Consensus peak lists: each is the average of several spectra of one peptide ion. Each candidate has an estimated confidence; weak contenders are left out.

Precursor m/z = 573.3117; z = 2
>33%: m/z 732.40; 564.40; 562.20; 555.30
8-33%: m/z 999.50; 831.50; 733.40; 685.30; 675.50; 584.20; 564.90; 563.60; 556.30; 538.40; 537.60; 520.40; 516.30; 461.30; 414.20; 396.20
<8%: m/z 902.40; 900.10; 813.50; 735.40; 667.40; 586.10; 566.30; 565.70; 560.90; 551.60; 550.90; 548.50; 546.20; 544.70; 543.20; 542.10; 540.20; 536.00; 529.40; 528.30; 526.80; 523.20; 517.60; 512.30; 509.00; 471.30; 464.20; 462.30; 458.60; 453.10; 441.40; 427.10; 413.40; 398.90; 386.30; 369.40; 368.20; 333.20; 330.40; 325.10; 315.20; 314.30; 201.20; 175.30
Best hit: GGEAVGITQSVK - confident
Interpreted peaks: y3 = 333.20, y4 = 461.30, y5 = 562.20, y6 = 675.50, y7 = 732.40, y8 = 831.50, y10++ = 516.30, b5 = 414.20, b6 = 471.30, b7 = 584.20, b8 = 685.30, b11 = 999.50, b5-H2O = 396.20, b6-H2O = 453.10, b7-H2O = 566.30, b8-H2O = 667.40, precursor-H2O++ = 564.40, y4 13C = 462.30, y7 13C = 733.40

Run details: organism=Schizosaccharomyces pombe. Ions fragmented via CID. MS2 resolution: low (0.5 m/z tolerance).